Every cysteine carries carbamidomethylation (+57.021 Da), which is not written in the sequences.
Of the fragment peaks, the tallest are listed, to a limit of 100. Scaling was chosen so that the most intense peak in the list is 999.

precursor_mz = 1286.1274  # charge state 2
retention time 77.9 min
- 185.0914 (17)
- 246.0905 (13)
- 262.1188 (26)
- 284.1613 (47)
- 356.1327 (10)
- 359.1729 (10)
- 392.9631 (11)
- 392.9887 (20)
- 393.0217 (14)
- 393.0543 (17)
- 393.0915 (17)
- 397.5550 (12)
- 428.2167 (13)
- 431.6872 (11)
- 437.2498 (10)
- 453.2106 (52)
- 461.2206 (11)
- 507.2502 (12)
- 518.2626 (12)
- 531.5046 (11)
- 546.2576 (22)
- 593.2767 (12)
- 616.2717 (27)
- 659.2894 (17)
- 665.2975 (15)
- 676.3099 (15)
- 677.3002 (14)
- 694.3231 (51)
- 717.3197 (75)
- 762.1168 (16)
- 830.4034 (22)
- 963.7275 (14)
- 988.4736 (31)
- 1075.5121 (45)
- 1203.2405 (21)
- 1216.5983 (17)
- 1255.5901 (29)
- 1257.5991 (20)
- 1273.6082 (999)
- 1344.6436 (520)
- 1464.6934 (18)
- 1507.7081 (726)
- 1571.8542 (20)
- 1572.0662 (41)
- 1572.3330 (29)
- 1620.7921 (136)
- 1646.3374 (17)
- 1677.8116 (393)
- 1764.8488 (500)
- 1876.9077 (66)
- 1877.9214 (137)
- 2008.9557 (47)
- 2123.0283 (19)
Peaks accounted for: y3 (453.2106); y4 (616.2717); y5 (717.3197); y6 (830.4034); y8 (988.4736); y9 (1075.5121); y11 (1273.6082); y12 (1344.6436); y13 (1507.7081); y14 (1620.7921); y15 (1677.8116); y16 (1764.8488); y17 (1877.9214); y18 (2008.9557); y19 (2123.0283); b6 (694.3231); y11-H2O (1255.5901); b2-H2O (185.0914); b3-H2O (284.1613); b5-NH3 (546.2576); b6-H2O (676.3099); b6-NH3 (677.3002); internal-NM (246.0905); internal-FN (262.1188); internal-NML (359.1729)
Top hit: TTVFNMLSGIYAPTSGTITYYDR
Chance of being right: 0.99
Lower-ranked matches: -
Modified residues: none | Formula: C116H175N27O37S | Theoretical neutral mass: 2570.2363 Da | Precursor mass error: +1.5 ppm | Intensity explained: 89% | Backbone bonds with an ion: 15 of 22 | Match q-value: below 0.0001 | Observed mass: 2570.240 Da | Order not fixed by the main ion series: T1-F4, P13-T14, G16-T17, Y21-R23

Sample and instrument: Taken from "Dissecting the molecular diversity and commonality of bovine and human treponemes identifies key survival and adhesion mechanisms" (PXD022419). The sample: organism: Treponema phagedenis; material: cell pellet. Digested with trypsin. The mass spectrometer was Q Exactive.